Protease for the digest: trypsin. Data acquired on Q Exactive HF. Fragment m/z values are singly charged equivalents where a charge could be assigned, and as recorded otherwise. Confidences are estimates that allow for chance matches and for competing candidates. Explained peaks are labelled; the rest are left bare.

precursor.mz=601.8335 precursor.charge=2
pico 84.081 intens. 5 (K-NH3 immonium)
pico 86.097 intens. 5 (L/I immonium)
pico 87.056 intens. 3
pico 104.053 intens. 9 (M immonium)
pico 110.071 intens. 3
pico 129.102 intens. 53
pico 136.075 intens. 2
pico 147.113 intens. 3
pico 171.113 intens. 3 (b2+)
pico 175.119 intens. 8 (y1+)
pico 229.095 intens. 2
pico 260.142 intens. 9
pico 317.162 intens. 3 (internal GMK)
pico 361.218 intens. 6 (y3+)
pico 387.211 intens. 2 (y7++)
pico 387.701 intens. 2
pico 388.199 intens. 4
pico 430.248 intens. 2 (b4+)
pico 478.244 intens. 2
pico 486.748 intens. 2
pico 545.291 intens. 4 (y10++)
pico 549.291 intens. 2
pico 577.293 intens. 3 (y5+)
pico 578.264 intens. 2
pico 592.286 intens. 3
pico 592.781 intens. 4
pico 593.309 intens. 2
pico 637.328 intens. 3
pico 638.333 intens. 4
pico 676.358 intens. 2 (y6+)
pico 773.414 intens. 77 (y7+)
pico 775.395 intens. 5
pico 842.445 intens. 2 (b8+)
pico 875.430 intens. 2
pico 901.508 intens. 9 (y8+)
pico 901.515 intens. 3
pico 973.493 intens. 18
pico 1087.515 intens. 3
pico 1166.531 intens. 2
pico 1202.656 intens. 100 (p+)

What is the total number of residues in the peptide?
11 residues in total.

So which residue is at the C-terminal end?
Arginine (R)

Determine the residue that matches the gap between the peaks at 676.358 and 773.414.
For a gap of 97.056, the match is proline (P), with residue mass 97.053.

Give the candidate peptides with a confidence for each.
LGMKPVTDVSR - 0.99